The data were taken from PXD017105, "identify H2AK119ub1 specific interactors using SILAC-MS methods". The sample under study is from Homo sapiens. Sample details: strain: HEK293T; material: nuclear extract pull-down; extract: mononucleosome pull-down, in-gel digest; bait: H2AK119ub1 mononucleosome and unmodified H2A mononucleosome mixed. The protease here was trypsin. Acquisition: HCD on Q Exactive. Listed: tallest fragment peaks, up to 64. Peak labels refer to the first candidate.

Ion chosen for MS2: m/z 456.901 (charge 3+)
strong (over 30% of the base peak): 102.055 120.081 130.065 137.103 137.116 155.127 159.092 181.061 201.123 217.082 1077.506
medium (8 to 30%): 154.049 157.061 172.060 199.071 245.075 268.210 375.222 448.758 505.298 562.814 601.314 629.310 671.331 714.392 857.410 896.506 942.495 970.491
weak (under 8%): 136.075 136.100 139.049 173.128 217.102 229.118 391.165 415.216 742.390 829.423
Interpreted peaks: y1 = 155.127 | y2 = 268.210 | y5++ = 375.222 | y6 = 896.506 | y6++ = 448.758 | y7++ = 505.298 | y8++ = 562.814 | b2 = 245.075 | y1-H2O = 137.116 | a2 = 217.082 | int(DL-CO) = 201.123 | int(DL) = 229.118 | Imm-E = 102.055 | Imm-F = 120.081 | Imm-W = 159.092
Best candidate: DEDLFR(+10)EWLK(+8)
Chance of being right: 99%
Matched intensity: 56%
Bond coverage: 6 of 9
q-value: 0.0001
Stretches of unproven order: D1-E2, R6-W8